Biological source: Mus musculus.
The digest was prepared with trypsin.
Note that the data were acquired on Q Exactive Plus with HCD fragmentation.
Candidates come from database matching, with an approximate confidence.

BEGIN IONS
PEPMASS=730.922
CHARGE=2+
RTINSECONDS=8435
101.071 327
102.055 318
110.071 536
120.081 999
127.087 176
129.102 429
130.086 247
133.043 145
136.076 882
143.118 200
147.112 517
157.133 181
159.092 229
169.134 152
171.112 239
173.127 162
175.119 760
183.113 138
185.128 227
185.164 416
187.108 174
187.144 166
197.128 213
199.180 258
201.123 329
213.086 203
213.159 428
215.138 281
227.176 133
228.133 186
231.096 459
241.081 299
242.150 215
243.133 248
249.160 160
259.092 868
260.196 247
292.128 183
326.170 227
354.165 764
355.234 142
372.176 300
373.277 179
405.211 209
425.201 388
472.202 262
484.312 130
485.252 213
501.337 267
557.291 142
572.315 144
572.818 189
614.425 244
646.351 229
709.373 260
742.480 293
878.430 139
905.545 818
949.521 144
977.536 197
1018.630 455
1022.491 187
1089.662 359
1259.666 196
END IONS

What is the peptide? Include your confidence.
  EELALYQIQLLK - 99%

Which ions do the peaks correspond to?
- 136.076: imm Y
- 259.092: b2
- 905.545: y7
- 354.165: b3-18
- 147.112: y1
- 231.096: a2
- 1018.630: y8
- 129.102: y1-18
- 425.201: b4-18
- 1089.662: y9
- 101.071: imm Q
- 102.055: a1
- 372.176: b3
- 241.081: b2-18
- 742.480: y6
- 215.138: internal EL-28
- 501.337: y4
- 199.180: internal LL-28
- 243.133: internal EL
- 260.196: y2
- 130.086: y1-17
- 614.425: y5
- 185.128: internal LA
- 242.150: internal QI
- 405.211: internal LYQ
- 292.128: internal YQ
- 157.133: internal LA-28
- 373.277: y3
- 355.234: internal IQL
- 227.176: internal LL
- 484.312: y4-17

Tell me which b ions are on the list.
b2 and b3.